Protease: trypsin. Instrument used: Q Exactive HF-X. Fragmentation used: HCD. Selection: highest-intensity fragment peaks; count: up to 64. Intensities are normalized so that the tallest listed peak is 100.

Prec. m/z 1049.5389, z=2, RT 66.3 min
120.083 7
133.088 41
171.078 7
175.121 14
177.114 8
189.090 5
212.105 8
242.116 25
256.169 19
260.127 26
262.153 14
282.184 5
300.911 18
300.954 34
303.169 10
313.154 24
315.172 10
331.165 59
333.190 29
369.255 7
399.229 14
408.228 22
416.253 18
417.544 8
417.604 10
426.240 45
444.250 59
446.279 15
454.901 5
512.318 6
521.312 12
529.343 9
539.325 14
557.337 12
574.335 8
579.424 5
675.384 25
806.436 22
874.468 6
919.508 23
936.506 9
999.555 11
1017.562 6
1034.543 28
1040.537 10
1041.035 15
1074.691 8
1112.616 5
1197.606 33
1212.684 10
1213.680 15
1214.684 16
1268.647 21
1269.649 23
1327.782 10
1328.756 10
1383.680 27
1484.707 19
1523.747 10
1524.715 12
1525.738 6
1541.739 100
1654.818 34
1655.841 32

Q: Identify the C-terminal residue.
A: That is arginine (R).

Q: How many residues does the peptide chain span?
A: Length: 20 residues.

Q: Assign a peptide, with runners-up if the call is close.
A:
* STAALLGTDAYDLMTQIASR [99%]

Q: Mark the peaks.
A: b_2-18 171.078; y_1 175.121; b_2 189.090; b_3-18 242.116; internal AAL 256.169; b_3 260.127; y_2 262.153; a_4 303.169; b_4-18 313.154; b_4 331.165; y_3 333.190; internal AALL 369.255; a_5 416.253; b_5-18 426.240; b_5 444.250; y_4 446.279; a_6 529.343; b_6-18 539.325; b_6 557.337; y_5 574.335; y_6 675.384; y_7 806.436; y_8 919.508; y_9 1034.543; precursor-18^2 1040.537; precursor-17^2 1041.035; y_10 1197.606; y_11 1268.647; y_11 13C 1269.649; y_12 1383.680; y_13 1484.707; y_14-18 1523.747; b_15 1524.715; y_14 1541.739; y_15 1654.818